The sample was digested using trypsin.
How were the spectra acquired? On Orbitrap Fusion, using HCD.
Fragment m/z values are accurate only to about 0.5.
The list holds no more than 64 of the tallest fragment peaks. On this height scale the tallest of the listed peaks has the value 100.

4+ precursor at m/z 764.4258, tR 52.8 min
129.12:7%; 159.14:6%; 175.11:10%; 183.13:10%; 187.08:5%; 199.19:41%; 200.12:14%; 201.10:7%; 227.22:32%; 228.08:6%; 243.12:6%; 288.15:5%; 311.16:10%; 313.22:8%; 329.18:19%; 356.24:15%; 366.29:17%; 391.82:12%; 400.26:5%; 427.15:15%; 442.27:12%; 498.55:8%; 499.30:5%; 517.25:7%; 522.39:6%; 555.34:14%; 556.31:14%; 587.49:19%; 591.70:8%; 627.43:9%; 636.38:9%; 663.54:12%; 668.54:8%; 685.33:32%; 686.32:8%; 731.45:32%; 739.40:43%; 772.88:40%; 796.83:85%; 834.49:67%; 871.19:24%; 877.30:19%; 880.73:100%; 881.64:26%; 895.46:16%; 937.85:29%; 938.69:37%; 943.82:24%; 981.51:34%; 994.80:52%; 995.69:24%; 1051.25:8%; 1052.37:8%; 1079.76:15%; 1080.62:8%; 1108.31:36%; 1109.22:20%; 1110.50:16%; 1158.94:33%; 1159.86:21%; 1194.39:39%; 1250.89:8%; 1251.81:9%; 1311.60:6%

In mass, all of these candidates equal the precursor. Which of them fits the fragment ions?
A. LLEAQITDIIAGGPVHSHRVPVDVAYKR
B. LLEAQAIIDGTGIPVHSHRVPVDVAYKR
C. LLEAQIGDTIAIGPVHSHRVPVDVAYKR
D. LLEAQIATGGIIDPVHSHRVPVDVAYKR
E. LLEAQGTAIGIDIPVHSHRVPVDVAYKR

Answer: D
b and y ions matched: 20 for A, 17 for B, 19 for C, 26 for D and 18 for E.

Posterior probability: 0.99
What each peak is: y1+ 175.11, a2+ 199.19, b2+ 227.22, b3+ 356.24, b4+ 427.15, b5+ 555.34, y15+++ 587.49, y5+ 636.38, y17+++ 663.54, b6+ 668.54, b7+ 739.40, y21+++ 772.88, y22+++ 796.83, y23+++ 834.49, y15++ 880.73, y26+++ 943.82, y27+++ 981.51, y17++ 994.80, y18++ 1051.25, y19++ 1079.76, y20++ 1108.31, y21++ 1158.94, y22++ 1194.39, y23++ or b24-H2O++ 1250.89